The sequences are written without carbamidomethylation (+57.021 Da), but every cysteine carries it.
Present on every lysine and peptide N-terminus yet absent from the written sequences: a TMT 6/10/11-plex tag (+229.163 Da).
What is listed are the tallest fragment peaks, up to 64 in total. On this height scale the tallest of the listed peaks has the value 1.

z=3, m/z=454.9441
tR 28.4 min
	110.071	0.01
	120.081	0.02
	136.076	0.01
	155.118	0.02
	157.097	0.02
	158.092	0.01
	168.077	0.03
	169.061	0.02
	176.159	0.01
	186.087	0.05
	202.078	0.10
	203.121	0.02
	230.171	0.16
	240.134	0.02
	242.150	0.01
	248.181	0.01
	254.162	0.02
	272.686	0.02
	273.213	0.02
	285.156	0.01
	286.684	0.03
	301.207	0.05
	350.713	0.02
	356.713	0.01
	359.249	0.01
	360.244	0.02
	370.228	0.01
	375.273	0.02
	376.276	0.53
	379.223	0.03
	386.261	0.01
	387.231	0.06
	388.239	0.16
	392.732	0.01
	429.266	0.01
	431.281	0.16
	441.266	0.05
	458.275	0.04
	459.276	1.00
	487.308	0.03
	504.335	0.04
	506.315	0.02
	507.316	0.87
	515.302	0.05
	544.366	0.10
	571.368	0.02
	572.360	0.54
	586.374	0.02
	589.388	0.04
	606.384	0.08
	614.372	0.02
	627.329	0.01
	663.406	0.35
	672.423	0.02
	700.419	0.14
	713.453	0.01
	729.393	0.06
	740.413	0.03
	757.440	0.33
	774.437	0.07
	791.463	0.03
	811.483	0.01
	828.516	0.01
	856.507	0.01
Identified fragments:
- 376.276: y1 +K
- 507.316: y2 +M
- 254.162: y2++
- 606.384: y3 +V
- 663.406: y4 +G
- 791.463: y5 +Q
- 301.207: b1 +A
- 388.239: b2 +S
- 459.276: b3 +A
- 572.360: b4 +I
- 700.419: b5 +Q
- 757.440: b6 +G
- 856.507: b7 +V
- 359.249: y1-NH3
- 774.437: y5-NH3
- 370.228: b2-H2O
- 441.266: b3-H2O
- 740.413: b6-NH3
- 273.213: a1
- 360.244: a2
- 431.281: a3
- 544.366: a4
- 672.423: a5
- 828.516: a7
- 157.097: GV internal
- 158.092: QG-CO internal
- 186.087: QG internal
- 242.150: IQ internal
- 285.156: QGV internal
- 230.171: whole tag
Candidates: {"ASAIQGVMK": 0.99}
Molecular formula: C54[13C]8H109N13[15N]2O16S
Calculated monoisotopic mass: 1361.8107 Da
Backbone bonds with an ion: 8 of 8
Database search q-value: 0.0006
Observed mass: 1361.810 Da
Order not fixed by the main ion series: none

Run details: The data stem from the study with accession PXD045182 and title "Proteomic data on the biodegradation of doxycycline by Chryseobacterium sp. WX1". The analysed material came from Chryseobacterium sp. P567. Sample details: strain: WX1; material: cells; time: 24 h; medium: doxycycline degradation medium. Digestion of the proteins employed trypsin. The peptide ions were fragmented by HCD; the mass spectrometer was Orbitrap Exploris 480.